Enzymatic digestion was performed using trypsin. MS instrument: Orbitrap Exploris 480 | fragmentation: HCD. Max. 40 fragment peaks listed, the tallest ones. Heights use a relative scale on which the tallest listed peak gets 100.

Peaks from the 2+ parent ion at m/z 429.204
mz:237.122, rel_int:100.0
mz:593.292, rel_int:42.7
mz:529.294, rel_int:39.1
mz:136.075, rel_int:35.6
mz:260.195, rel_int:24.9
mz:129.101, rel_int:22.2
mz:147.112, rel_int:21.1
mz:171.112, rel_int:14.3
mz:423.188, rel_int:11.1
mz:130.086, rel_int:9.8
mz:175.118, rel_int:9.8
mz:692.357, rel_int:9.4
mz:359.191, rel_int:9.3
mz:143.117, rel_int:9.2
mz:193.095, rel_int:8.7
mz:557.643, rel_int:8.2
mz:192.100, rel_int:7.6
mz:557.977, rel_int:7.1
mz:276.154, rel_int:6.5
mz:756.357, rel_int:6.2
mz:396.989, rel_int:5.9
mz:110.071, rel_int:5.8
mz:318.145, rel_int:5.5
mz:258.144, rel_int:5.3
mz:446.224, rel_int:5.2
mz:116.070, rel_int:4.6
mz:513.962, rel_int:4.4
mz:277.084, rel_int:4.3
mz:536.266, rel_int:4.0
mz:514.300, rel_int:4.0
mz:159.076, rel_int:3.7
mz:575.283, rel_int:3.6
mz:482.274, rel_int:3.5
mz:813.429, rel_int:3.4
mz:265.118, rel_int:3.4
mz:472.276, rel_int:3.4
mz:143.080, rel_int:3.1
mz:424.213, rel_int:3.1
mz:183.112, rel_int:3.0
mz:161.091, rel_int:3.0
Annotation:
147.112	y1
276.154	y2
423.188	y3
536.266	y4
593.292	y5
756.357	y6
265.118	b2
129.101	y1-H2O
130.086	y1-NH3
258.144	y2-H2O
359.191	y3-CH4SO
472.276	y4-CH4SO
529.294	y5-CH4SO
575.283	y5-H2O
692.357	y6-CH4SO
237.122	a2
143.117	internal GL-CO
171.112	internal GL
277.084	internal M[+15.9949]E
318.145	internal GLM[+15.9949]
136.075	immonium Y
Candidate: TYGLM[+15.9949]EK (0.99)
Modified residues: oxidation on M5
Calculated monoisotopic mass: 856.4001 Da
Intensity explained: 75%
Backbone bonds with an ion: 6 of 6
Observed mass: 856.393 Da